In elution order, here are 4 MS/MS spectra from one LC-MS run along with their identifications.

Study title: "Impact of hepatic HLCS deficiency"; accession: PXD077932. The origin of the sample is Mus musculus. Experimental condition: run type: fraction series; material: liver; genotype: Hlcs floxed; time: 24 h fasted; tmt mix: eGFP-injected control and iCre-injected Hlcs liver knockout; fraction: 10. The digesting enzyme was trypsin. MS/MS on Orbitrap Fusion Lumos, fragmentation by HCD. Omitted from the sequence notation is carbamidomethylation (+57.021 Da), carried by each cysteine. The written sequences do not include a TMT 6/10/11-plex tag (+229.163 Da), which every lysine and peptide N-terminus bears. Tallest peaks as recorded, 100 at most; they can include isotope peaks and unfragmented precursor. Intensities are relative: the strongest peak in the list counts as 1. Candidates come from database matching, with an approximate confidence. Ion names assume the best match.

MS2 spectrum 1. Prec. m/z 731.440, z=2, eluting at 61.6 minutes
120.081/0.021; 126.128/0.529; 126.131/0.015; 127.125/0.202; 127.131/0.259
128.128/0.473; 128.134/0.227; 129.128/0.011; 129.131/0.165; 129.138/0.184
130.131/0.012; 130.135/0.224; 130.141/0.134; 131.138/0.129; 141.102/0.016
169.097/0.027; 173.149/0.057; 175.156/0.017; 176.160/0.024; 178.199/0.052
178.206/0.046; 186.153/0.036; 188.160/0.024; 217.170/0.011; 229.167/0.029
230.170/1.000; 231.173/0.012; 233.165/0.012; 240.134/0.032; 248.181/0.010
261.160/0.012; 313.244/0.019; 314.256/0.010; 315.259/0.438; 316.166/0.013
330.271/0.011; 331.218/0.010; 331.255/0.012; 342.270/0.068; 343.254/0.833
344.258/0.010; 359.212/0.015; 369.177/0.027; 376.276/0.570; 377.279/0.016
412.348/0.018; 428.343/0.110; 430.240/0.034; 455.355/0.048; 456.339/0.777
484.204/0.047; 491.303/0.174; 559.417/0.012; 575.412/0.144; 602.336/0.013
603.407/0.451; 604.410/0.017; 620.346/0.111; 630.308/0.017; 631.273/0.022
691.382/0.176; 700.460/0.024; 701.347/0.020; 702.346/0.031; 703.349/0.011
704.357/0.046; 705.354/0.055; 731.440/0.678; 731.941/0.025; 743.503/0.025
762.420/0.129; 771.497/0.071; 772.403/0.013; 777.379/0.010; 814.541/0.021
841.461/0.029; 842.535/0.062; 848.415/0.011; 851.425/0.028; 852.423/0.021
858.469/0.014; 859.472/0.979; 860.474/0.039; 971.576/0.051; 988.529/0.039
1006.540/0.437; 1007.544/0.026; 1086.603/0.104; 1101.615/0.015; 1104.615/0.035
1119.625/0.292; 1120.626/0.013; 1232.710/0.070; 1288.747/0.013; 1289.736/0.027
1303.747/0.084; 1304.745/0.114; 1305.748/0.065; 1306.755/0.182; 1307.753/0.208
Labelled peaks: y1 +K at 376.276, y2 +D at 491.303, y3 +E at 620.346, y4 +A at 691.382, y5 +A at 762.420, y6 +P at 859.472, y6++ at 430.240, y7 +F at 1006.540, y8 +I at 1119.625, b1 +I at 343.254, b2 +I at 456.339, b3 +F at 603.407, b4 +P at 700.460, b5 +A at 771.497, b6 +A at 842.535, b7 +E at 971.576, b8 +D at 1086.603, y3-H2O at 602.336, y6-H2O at 841.461, y7-H2O at 988.529, y8-H2O at 1101.615, a1 at 315.259, a2 at 428.343, a3 at 575.412, a5 at 743.503, a6 at 814.541, parent++ at 731.440, int(PA-CO) at 141.102, int(PA) at 169.097, int(IF-CO) at 233.165, int(PAA) at 240.134, int(IF) at 261.160, int(FPA) at 316.166, int(PAAE) at 369.177, int(PAAED) at 484.204, imm. F at 120.081, cleaved tag at 230.170, tag reporter at 126.128, tag reporter at 126.131, tag reporter at 127.125, tag reporter at 127.131, tag reporter at 128.128, tag reporter at 128.134, tag reporter at 129.128, tag reporter at 129.131, tag reporter at 129.138, tag reporter at 130.131, tag reporter at 130.135, tag reporter at 130.141, tag reporter at 131.138, cleaved tag iso1 at 231.173, b1 iso1 at 344.258, y1 iso1 at 377.279, b3 iso1 at 604.410, parent++ iso1 at 731.941, y6 iso1 at 860.474, y7 iso1 at 1007.544, y8 iso1 at 1120.626
Sequence: IIFPAAEDK (prob. 99%)
Elemental formula: C63[13C]8H114N12[15N]2O18
Calculated mass: 1460.8645 Da
Organism: Mus musculus
Order taken from the database: none

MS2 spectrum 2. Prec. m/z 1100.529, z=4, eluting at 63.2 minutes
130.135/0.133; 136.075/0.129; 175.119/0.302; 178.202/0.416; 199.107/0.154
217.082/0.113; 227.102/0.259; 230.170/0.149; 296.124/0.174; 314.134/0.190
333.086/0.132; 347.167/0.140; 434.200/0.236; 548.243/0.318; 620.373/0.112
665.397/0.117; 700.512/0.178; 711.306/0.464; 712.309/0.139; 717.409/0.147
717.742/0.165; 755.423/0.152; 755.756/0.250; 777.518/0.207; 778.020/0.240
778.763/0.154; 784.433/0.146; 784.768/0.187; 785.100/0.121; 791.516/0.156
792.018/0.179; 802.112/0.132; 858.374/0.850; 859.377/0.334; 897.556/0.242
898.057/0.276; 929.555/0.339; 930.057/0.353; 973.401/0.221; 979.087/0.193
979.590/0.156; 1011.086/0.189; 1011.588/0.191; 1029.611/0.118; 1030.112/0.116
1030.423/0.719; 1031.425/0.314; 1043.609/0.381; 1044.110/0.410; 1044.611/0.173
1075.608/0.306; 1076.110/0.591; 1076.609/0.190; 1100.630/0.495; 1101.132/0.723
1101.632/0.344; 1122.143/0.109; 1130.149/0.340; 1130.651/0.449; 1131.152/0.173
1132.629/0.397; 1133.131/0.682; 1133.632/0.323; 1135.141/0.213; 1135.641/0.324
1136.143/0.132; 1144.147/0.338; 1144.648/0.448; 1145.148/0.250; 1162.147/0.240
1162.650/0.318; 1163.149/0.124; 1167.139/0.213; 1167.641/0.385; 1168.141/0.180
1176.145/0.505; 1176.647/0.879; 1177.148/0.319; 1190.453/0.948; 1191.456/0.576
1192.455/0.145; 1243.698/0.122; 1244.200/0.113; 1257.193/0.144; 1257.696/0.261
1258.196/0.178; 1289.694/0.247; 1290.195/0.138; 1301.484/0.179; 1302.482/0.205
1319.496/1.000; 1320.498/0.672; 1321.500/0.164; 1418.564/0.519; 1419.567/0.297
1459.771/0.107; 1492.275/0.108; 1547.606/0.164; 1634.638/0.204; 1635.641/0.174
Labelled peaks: y1 +R at 175.119, y3 +GD at 347.167, y4 +S at 434.200, y5 +N at 548.243, y6 +Y at 711.306, y7 +F at 858.374, y8 +D at 973.401, y9 +G at 1030.423, y10 +C at 1190.453, y11 +E at 1319.496, y12 +V at 1418.564, y13 +E at 1547.606, y14 +S at 1634.638, b2 +IK at 700.512, b10++ at 791.516, b12++ +M[Oxidation]E at 929.555, b13++ +Y at 1011.086, b14++ +E at 1075.608, b14+++ at 717.409, b15++ +N at 1132.629, b15+++ at 755.423, b16++ +S at 1176.145, b16+++ at 784.433, y11-H2O at 1301.484, b16-H2O++ at 1167.139, b16-NH3++ at 1167.641, int(PT) at 199.107, int(ES) at 217.082, int(PE) at 227.102, int(SPE-H2O) at 296.124, int(SPE) at 314.134, int(CGD) at 333.086, imm. Y at 136.075, cleaved tag at 230.170, tag reporter at 130.135, y6 iso1 at 712.309, b14+++ iso1 at 717.742, b15+++ iso1 at 755.756, b16+++ iso1 at 784.768, b16+++ iso2 at 785.100, b10++ iso1 at 792.018, y7 iso1 at 859.377, b12++ iso1 at 930.057, b13++ iso1 at 1011.588, y9 iso1 at 1031.425, b14++ iso1 at 1076.110, b14++ iso2 at 1076.609, b15++ iso1 at 1133.131, b15++ iso2 at 1133.632, b16-NH3++ iso1 at 1168.141, b16++ iso1 at 1176.647, b16++ iso2 at 1177.148, y10 iso1 at 1191.456, y10 iso2 at 1192.455, y11-H2O iso1 at 1302.482, y11 iso1 at 1320.498, y11 iso2 at 1321.500, y12 iso1 at 1419.567, y14 iso1 at 1635.641
Sequence: IKPTRPLGLFM[Oxidation]EYENSPESTSEVECGDFYNSGDR (prob. 99%)
Elemental formula: C185[13C]8H294N46[15N]2O65S2
Calculated mass: 4398.0826 Da
Organism: Mus musculus
Order taken from the database: I1-K2, P3-F10, M11-E12, P17-T20, G32-D33

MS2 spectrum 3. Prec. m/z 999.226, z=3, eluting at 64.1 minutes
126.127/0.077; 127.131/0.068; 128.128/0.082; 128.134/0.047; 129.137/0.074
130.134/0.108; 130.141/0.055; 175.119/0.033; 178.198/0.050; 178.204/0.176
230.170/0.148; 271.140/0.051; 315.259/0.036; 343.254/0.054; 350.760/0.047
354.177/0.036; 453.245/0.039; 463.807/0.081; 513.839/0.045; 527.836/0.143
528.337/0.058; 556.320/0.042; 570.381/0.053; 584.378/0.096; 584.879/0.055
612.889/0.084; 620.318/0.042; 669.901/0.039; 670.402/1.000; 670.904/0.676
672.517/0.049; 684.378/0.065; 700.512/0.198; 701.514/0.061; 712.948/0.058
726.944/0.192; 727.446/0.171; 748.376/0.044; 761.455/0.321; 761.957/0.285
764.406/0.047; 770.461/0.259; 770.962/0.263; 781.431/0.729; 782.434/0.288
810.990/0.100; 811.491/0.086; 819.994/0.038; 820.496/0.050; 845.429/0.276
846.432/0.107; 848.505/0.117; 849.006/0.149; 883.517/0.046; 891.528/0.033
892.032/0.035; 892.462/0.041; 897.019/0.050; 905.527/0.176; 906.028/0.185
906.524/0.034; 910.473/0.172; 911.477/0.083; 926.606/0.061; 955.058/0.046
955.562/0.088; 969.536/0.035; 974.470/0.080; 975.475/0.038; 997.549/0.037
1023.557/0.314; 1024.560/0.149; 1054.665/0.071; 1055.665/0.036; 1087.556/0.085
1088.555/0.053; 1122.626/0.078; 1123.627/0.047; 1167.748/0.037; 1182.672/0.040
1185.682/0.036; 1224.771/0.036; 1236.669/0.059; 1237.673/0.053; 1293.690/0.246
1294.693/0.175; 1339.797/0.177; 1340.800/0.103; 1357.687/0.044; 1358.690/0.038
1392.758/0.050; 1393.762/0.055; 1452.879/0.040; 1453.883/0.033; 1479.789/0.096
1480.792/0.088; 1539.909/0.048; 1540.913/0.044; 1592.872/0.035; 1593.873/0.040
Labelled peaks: y1 +R at 175.119, y6 at 620.318, y8 +GA at 748.376, y9 +P at 845.429, y10 +E at 974.470, y11 +L at 1087.556, y14 +GNV at 1357.687, b1 +L at 343.254, b2 +K at 700.512, b2++ at 350.760, b4 +PE at 926.606, b4++ at 463.807, b5 +Q at 1054.665, b5++ at 527.836, b6 +L at 1167.748, b6++ at 584.378, b7 +G at 1224.771, b7++ at 612.889, b8 +D at 1339.797, b8++ at 670.402, b9 +I at 1452.879, b9++ at 726.944, b10 +S at 1539.909, b10++ at 770.461, b11++ +V at 819.994, b12++ +G at 848.505, b13++ +N at 905.527, b14++ +V at 955.058, y6-CH4SO at 556.320, y8-CH4SO at 684.378, y9-CH4SO at 781.431, y10-CH4SO at 910.473, y11-CH4SO at 1023.557, y12-CH4SO at 1122.626, y13-CH4SO at 1236.669, y14-CH4SO at 1293.690, y15-CH4SO at 1392.758, y16-CH4SO at 1479.789, y17-CH4SO at 1592.872, b10-H2O++ at 761.455, b11-H2O++ at 810.990, b13-NH3++ at 897.019, a1 at 315.259, a2 at 672.517, int(VGN) at 271.140, int(PGAGA) at 354.177, int(PGAGAV) at 453.245, cleaved tag at 230.170, tag reporter at 126.127, tag reporter at 127.131, tag reporter at 128.128, tag reporter at 128.134, tag reporter at 129.137, tag reporter at 130.134, tag reporter at 130.141, b5++ iso1 at 528.337, b6++ iso1 at 584.879, b8++ iso1 at 670.904, b2 iso1 at 701.514, b9++ iso1 at 727.446, b10-H2O++ iso1 at 761.957, b10++ iso1 at 770.962, y9-CH4SO iso1 at 782.434, b11-H2O++ iso1 at 811.491, b11++ iso1 at 820.496, y9 iso1 at 846.432, b12++ iso1 at 849.006, b13++ iso1 at 906.028, b13++ iso2 at 906.524, y10-CH4SO iso1 at 911.477, b14++ iso1 at 955.562, y10 iso1 at 975.475, y11-CH4SO iso1 at 1024.560, b5 iso1 at 1055.665, y11 iso1 at 1088.555, y12-CH4SO iso1 at 1123.627, y13-CH4SO iso1 at 1237.673, y14-CH4SO iso1 at 1294.693, b8 iso1 at 1340.800, y14 iso1 at 1358.690, y15-CH4SO iso1 at 1393.762, b9 iso1 at 1453.883, y16-CH4SO iso1 at 1480.792, b10 iso1 at 1540.913, y17-CH4SO iso1 at 1593.873
Sequence: LKPEQLGDISVGNVLEPGAGAVM[Oxidation]AR (prob. 99%)
Elemental formula: C125[13C]8H225N33[15N]2O40S
Calculated mass: 2994.6578 Da
Organism: Mus musculus
Order taken from the database: P3-E4, G18-A19, G20-A24

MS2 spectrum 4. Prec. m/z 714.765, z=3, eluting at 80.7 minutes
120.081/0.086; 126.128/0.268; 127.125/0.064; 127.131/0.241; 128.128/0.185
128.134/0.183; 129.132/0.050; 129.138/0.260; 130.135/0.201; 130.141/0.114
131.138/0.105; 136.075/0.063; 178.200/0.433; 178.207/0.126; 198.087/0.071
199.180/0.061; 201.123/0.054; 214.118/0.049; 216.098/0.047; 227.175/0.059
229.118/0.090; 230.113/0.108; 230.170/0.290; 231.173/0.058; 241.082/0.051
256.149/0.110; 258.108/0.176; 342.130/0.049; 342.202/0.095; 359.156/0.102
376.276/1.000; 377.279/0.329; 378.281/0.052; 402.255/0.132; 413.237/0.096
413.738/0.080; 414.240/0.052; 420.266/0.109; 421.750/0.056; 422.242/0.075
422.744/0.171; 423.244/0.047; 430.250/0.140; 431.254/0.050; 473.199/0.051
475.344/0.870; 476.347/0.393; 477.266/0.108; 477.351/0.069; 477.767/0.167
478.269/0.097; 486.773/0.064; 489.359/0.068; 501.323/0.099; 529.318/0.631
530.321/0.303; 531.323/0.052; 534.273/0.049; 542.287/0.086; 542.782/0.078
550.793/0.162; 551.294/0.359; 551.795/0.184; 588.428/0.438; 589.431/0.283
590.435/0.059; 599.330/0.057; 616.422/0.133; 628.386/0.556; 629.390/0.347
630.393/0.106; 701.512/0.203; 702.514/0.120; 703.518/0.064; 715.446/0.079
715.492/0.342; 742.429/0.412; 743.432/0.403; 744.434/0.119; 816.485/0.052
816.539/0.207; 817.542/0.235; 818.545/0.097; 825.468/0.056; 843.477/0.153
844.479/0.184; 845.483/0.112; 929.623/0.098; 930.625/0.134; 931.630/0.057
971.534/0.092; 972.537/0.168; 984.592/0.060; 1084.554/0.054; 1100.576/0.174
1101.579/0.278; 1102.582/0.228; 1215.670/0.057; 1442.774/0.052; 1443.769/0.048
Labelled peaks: y1 +K at 376.276, y2 +V at 475.344, y3 +L at 588.428, y4 +L at 701.512, y5 +D at 816.539, y6 +L at 929.623, b2 +EA at 430.250, b3 +V at 529.318, b4 +V at 628.386, b5 +N at 742.429, b6 +T at 843.477, b7 +Q at 971.534, b8 +E at 1100.576, b6-H2O at 825.468, a2 at 402.255, a3 at 501.323, int(NT-H2O) at 198.087, int(LL-CO) at 199.180, int(LD-CO) at 201.123, int(VN) at 214.118, int(NT) at 216.098, int(LL) at 227.175, int(LD) at 229.118, int(TQ) at 230.113, int(QE) at 258.108, int(LLD) at 342.202, int(TQE) at 359.156, int(NTQE) at 473.199, cleaved tag at 230.170, tag reporter at 126.128, tag reporter at 127.125, tag reporter at 127.131, tag reporter at 128.128, tag reporter at 128.134, tag reporter at 129.132, tag reporter at 129.138, tag reporter at 130.135, tag reporter at 130.141, tag reporter at 131.138, cleaved tag iso1 at 231.173, y1 iso1 at 377.279, y1 iso2 at 378.281, b2 iso1 at 431.254, y2 iso1 at 476.347, y2 iso2 at 477.351, b3 iso1 at 530.321, b3 iso2 at 531.323, y3 iso1 at 589.431, y3 iso2 at 590.435, b4 iso1 at 629.390, b4 iso2 at 630.393, y4 iso1 at 702.514, y4 iso2 at 703.518
Sequence: EAVVNTQELLDLLVK (prob. 99%)
Elemental formula: C91[13C]8H170N20[15N]2O29
Calculated mass: 2141.2713 Da
Organism: Mus musculus
Order taken from the database: E1-A2